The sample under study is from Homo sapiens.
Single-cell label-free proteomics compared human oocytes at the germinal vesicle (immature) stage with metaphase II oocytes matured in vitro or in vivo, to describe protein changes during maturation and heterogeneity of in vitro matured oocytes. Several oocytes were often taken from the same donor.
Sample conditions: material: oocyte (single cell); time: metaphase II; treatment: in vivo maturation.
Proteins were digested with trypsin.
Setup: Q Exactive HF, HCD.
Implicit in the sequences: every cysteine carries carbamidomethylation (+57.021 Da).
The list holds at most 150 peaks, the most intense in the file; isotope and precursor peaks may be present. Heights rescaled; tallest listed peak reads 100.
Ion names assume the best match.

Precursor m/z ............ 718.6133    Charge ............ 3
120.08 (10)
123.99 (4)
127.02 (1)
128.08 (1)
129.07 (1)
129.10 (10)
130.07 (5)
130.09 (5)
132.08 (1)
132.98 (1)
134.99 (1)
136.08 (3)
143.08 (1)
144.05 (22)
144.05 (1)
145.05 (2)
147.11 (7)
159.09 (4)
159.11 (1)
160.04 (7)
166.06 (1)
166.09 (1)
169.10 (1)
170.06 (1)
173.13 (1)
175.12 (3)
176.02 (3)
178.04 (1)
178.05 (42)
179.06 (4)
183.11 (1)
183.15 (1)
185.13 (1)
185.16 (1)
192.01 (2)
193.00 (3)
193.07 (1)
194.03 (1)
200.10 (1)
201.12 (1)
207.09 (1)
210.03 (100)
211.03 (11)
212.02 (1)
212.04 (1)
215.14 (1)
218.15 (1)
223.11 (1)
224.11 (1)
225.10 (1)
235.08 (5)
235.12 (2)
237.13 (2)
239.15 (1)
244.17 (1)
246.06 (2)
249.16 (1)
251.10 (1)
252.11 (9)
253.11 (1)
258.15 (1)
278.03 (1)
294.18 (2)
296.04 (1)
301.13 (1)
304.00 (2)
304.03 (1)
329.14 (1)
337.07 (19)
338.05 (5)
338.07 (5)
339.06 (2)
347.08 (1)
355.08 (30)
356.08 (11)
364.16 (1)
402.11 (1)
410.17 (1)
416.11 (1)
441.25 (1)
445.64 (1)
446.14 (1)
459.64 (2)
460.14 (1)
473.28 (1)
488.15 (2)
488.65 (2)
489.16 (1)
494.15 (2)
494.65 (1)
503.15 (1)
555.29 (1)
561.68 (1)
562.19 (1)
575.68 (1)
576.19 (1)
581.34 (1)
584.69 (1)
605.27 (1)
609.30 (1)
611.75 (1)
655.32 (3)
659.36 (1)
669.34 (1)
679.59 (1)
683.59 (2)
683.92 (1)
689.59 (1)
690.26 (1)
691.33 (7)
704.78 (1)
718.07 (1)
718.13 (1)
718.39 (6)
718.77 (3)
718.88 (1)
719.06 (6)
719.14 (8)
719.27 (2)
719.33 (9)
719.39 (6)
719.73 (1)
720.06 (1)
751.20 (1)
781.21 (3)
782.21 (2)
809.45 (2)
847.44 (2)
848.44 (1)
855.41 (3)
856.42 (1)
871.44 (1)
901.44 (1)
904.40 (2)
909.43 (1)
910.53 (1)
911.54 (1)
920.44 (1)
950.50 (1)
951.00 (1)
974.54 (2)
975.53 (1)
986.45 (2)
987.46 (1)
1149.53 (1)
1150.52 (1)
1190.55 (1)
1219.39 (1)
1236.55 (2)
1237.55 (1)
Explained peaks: {"120.08": "imm. F", "129.10": "y1-H2O", "252.11": "b2", "147.11": "y1", "130.09": "y1-NH3", "235.08": "b2-NH3", "159.09": "imm. W", "136.08": "imm. Y", "781.21": "b6", "855.41": "y6", "294.18": "y2", "1236.55": "y9", "986.45": "y7", "459.64": "b7²⁺", "494.15": "b8-H2O²⁺", "782.21": "b6 M+1", "441.25": "y3", "669.34": "y5", "460.14": "b7²⁺ M+1", "503.15": "b8²⁺", "1237.55": "y9 M+1", "575.68": "b9-H2O²⁺", "1149.53": "y8", "856.42": "y6 M+1", "224.11": "a2", "555.29": "y4", "987.46": "y7 M+1", "576.19": "b9-H2O²⁺ M+1", "253.11": "b2 M+1", "584.69": "b9²⁺", "494.65": "b8-H2O²⁺ M+1"}
Interpretation: NHPESYHSYMWNNFFK with an iron(III) ion in place of three protons (+52.911 Da); the site is not settled
Confidence: strong
Organism: Homo sapiens